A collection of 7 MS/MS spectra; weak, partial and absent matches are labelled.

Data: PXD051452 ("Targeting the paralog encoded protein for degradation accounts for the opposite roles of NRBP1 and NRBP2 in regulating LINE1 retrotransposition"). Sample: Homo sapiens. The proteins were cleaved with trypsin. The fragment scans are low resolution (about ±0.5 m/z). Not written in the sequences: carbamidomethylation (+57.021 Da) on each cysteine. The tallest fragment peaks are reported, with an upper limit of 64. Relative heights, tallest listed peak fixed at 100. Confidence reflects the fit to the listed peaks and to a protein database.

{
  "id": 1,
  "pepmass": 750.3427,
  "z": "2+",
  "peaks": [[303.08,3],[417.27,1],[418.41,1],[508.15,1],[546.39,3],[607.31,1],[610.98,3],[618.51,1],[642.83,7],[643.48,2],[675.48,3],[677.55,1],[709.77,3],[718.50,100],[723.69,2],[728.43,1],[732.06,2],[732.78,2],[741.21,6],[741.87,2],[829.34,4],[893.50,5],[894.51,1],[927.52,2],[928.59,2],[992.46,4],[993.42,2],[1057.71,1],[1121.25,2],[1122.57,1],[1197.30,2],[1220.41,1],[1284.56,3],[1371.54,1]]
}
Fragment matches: y(2) +RK 303.08 | y(4) +QN[Deamidated] 546.39 | y(5) +E 675.48 | y(7) +M[Oxidation]A 893.50 | y(8) +V 992.46 | y(10) +YE 1284.56 | y(10)^2+ 642.83 | b(5) 607.31 | b(10) 1197.30 | precursor-18^2+ 741.21 | y(7) isotope 894.51 | y(8) isotope 993.42
Peptide: SQYEVM[Oxidation]AEQN[Deamidated]RK [50%] or SQYEVM[Oxidation]AEQ[Deamidated]NRK [45%]
These differ only in where the modification sits.

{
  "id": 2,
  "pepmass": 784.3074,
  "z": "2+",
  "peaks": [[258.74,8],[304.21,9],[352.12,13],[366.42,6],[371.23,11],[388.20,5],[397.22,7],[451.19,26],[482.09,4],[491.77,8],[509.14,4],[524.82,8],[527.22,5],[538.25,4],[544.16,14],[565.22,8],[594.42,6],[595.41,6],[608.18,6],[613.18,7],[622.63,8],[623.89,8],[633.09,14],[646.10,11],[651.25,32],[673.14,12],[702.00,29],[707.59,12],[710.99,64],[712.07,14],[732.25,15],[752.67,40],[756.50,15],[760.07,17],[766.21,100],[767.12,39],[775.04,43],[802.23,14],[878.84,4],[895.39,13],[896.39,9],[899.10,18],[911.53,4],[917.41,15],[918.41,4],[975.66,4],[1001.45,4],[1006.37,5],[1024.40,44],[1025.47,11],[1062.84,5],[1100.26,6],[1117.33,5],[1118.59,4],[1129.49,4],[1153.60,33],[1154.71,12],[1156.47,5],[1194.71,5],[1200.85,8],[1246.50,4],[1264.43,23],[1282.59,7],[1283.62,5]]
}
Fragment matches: y(2) +RE 304.21 | y(3) +M[Oxidation] 451.19 | y(4) +E[Methyl] 594.42 | y(5) +G 651.25 | y(6) +D 766.21 | y(7) +E 895.39 | y(8) +E 1024.40 | y(9) +E 1153.60 | y(10) +E 1282.59 | b(5) 544.16 | b(6) +E 673.14 | b(7) +E 802.23 | b(8) +D 917.41 | b(10) +GE[Methyl] 1117.33 | b(11) +M[Oxidation] 1264.43 | b(12)^2+ +R 710.99 | y(8)-18 1006.37 | b(4)-18 397.22 | b(11)-18 1246.50 | precursor-18^2+ 775.04 | y(6) isotope 767.12 | y(7) isotope 896.39 | b(8) isotope 918.41 | y(8) isotope 1025.47 | y(9) isotope 1154.71 | y(10) isotope 1283.62
Peptide: GVEEEEEDGE[Methyl]M[Oxidation]RE [90%]

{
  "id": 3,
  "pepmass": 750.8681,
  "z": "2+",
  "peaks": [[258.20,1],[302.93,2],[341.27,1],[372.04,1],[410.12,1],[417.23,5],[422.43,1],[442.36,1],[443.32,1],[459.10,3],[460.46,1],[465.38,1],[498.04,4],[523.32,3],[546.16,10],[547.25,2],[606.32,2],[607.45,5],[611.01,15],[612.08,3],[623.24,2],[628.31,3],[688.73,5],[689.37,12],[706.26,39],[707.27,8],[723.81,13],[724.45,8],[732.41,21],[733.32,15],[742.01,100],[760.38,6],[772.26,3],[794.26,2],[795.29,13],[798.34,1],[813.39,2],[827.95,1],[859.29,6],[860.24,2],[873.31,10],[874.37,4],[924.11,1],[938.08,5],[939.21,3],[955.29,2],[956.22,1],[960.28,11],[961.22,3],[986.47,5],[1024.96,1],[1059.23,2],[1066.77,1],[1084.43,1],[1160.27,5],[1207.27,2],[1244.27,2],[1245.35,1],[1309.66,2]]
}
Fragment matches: y(2) +QR 302.93 | y(3) +N 417.23 | y(4) +E 546.16 | y(5) +E[Methyl] 689.37 | y(6) +A 760.38 | y(7) +L 873.31 | y(8) +L 986.47 | b(5) 628.31 | b(8) +LAE[Methyl] 955.29 | b(4)-17 498.04 | b(5)-17 611.01 | b(6)-17 724.45 | b(7)-17 795.29 | b(11)-17 1309.66 | precursor-18^2+ 742.01 | y(4) isotope 547.25 | b(5)-17 isotope 612.08 | y(7) isotope 874.37 | b(8) isotope 956.22
Peptide: QQEELLAE[Methyl]ENQR [90%]

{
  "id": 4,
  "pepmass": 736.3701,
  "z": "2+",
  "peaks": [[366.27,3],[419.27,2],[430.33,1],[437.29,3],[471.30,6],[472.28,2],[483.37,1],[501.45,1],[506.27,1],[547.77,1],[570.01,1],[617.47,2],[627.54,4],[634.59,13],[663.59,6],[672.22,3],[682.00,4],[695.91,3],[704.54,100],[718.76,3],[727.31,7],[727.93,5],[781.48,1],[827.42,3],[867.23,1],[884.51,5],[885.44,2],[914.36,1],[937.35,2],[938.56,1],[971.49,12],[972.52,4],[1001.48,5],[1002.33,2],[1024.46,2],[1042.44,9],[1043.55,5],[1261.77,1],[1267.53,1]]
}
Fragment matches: y(4) 471.30 | y(5) +R 627.54 | y(8) +GGE[Methyl] 884.51 | y(9) +S 971.49 | y(10) +A 1042.44 | y(13)^2+ +PGA 634.59 | b(11) 1001.48 | precursor-18^2+ 727.31 | y(4) isotope 472.28 | y(8) isotope 885.44 | y(9) isotope 972.52 | b(11) isotope 1002.33 | y(10) isotope 1043.55
Peptide: M[Oxidation]GPGAASGGE[Methyl]RPNLK [85%]

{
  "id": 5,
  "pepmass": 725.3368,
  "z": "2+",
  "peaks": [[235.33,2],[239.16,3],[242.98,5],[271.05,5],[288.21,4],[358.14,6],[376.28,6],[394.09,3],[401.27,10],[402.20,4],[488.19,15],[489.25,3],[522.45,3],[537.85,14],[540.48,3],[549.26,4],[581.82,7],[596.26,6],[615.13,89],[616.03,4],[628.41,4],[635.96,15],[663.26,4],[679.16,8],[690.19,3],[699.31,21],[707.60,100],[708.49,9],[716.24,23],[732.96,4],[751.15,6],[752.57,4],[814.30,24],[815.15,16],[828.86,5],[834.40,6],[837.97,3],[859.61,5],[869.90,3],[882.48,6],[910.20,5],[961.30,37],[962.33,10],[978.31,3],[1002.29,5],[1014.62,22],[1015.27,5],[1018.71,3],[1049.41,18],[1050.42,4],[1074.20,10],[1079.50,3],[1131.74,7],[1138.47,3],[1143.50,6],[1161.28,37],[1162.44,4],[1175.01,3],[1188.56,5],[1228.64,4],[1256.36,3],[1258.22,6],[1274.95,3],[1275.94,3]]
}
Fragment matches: y(3) +PER 401.27 | y(4) +S 488.19 | y(6) +PN 699.31 | y(7) +D 814.30 | y(8) +M[Oxidation] 961.30 | y(9) +L 1074.20 | y(9)^2+ 537.85 | y(10) +S 1161.28 | b(3) +[Acetyl]-VFS 376.28 | b(5) +LM[Oxidation] 635.96 | b(6) +D 751.15 | b(9) +PNS 1049.41 | y(10)-18 1143.50 | b(2)-18 271.05 | b(3)-18 358.14 | precursor-18^2+ 716.24 | y(3) isotope 402.20 | y(7) isotope 815.15 | b(9) isotope 1050.42 | y(10) isotope 1162.44
Peptide: [Acetyl]-VFSLM[Oxidation]DPNSPER [85%]

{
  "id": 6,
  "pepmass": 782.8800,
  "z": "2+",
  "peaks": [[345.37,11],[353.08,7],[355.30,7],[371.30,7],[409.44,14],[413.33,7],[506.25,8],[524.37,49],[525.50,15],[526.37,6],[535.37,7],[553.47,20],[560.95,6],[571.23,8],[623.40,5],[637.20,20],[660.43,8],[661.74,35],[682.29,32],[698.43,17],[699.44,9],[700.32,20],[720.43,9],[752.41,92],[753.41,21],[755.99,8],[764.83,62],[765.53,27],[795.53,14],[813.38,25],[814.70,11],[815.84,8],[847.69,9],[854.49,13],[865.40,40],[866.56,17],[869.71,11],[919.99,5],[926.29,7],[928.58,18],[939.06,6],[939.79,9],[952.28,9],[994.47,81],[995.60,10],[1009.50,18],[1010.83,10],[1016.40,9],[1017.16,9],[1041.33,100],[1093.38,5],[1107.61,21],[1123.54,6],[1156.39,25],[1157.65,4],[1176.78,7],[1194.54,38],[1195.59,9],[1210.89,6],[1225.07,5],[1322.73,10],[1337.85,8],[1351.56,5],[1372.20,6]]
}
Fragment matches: y(4) 524.37 | y(5) +L 637.20 | y(6) +D 752.41 | y(7) +I 865.40 | y(8) +E 994.47 | y(9) +L 1107.61 | y(10) +S 1194.54 | y(11) +Q 1322.73 | y(11)^2+ 661.74 | b(3) +[Acetyl]-TVQ 371.30 | b(5) +SL 571.23 | b(6) +E 700.32 | b(7) +I 813.38 | b(8) +D 928.58 | b(9) +L 1041.33 | b(10) +D 1156.39 | y(4)-18 506.25 | b(3)-18 353.08 | b(5)-18 553.47 | b(6)-18 682.29 | b(7)-18 795.53 | y(4) isotope 525.50 | y(6) isotope 753.41 | y(7) isotope 866.56 | y(8) isotope 995.60 | y(10) isotope 1195.59
Peptide: [Acetyl]-TVQSLEIDLDSM[Oxidation]R [80%]

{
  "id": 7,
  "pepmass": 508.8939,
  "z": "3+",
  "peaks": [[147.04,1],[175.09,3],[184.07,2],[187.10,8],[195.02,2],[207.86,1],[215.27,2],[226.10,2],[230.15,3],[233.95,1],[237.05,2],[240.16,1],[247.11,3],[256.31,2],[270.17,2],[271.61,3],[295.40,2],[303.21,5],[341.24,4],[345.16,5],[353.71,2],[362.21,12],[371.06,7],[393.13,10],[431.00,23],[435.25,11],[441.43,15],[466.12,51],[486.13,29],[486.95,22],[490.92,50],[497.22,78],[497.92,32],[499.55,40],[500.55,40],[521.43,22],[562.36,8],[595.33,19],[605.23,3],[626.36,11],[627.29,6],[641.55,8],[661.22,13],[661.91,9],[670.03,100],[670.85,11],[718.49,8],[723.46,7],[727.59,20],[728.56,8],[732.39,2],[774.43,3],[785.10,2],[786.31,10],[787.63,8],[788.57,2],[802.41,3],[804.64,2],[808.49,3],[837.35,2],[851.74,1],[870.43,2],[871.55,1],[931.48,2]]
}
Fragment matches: y(1) +R 175.09 | y(2) +Q 303.21 | y(3) +Y 466.12 | y(4) +E 595.33 | y(5) +Q 723.46 | y(5)^2+ 362.21 | y(6) +N 837.35 | y(9)^2+ +ERQ[Deamidated] 626.36 | y(10)^2+ +S 670.03 | y(11)^2+ +D 727.59 | b(2) +AD 187.10 | b(7) 802.41 | b(9)-18^2+ 521.43 | b(7)-17^2+ or b(7)-18^2+ 393.13
Peptide: ADSERQ[Deamidated]NQEYQR [75%] or ADSERQN[Deamidated]QEYQR [20%]
These differ only in where the modification sits.